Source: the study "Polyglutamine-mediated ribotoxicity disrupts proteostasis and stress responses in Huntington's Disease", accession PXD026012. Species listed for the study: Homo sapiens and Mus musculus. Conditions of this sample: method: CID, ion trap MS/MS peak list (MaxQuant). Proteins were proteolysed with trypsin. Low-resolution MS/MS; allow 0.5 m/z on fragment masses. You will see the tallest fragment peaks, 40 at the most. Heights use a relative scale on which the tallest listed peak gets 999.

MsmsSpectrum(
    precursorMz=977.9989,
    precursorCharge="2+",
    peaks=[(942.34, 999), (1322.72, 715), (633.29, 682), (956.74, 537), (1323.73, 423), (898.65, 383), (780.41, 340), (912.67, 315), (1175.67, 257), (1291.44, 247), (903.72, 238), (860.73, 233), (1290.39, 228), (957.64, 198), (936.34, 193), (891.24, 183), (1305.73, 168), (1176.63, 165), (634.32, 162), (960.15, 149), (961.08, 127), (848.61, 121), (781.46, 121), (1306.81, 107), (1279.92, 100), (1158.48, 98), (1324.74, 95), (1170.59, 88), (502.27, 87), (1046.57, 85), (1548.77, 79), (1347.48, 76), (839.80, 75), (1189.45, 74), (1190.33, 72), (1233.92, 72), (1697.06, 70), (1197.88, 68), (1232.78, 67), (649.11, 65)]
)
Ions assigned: 633.29 y5; 634.32 y5 isotope; 780.41 y6; 781.46 y6 isotope; 848.61 b14++; 912.67 b15++; 1046.57 b9; 1158.48 b10-NH3; 1170.59 y9; 1175.67 b10; 1176.63 b10 isotope; 1305.73 b11-NH3; 1306.81 b11-NH3 isotope; 1322.72 b11; 1323.73 b11 isotope; 1548.77 b13
Assignment: K[+43.0058]LTGKDVNFEFPEFQL
Certainty: 20%
Other contenders: [+43.0058]-KLTGKDVNFEFPEFQL [10%]; KLTGK[+43.0058]DVNFEFPEFQL [5%]; anything else [65%]
Too few site-determining ions to place the modification firmly.